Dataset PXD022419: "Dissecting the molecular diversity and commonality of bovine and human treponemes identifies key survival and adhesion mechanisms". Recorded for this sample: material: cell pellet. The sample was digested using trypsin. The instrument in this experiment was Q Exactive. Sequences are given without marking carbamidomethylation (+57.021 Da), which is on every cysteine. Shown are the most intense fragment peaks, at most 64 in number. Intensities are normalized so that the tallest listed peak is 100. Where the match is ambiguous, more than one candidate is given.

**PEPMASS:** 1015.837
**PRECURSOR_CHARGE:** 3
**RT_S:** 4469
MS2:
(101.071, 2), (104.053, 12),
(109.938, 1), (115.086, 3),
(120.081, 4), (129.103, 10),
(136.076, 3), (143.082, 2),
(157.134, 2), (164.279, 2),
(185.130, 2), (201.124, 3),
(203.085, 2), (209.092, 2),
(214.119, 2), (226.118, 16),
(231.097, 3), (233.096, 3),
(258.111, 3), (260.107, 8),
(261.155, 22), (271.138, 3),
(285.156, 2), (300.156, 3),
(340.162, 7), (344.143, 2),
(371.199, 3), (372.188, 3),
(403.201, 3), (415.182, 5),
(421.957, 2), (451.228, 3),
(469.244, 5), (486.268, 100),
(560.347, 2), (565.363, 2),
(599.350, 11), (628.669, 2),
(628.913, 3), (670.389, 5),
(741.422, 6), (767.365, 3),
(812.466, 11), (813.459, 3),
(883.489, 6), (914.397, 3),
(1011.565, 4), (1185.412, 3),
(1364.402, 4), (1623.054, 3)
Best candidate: LGMTETGDETKAIADIDAAMQAAAALPQNK 0.90
Elemental formula: C127H213N35O47S2; Matched intensity: 84%; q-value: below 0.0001; Precursor neutral mass: 3044.489 Da; Order taken from the database: L1-T4, E5-D15, I16-M20, P27-Q28, N29-K30
What each peak is: 101.071: Q immonium, 104.053: M immonium, 115.086: AA-28 internal, 129.103: y1-18, 143.082: AA internal, 157.134: AI-28 internal, 185.130: AI internal, 203.085: AM internal, 214.119: AAA internal, 226.118: PQ internal, 231.097: TE internal, 233.096: MT internal, 258.111: DAA internal, 260.107: MQ internal, 261.155: y2, 271.138: QAA internal, 285.156: AAAA internal, 300.156: IAD internal, 340.162: PQN internal, 344.143: DID internal, 372.188: y3-17, 403.201: b4, 415.182: ADID internal, 469.244: y4-17, 486.268: y4, 599.350: y5, 670.389: y6, 741.422: y7, 767.365: b15(2+), 812.466: y8, 883.489: y9, 1011.565: y10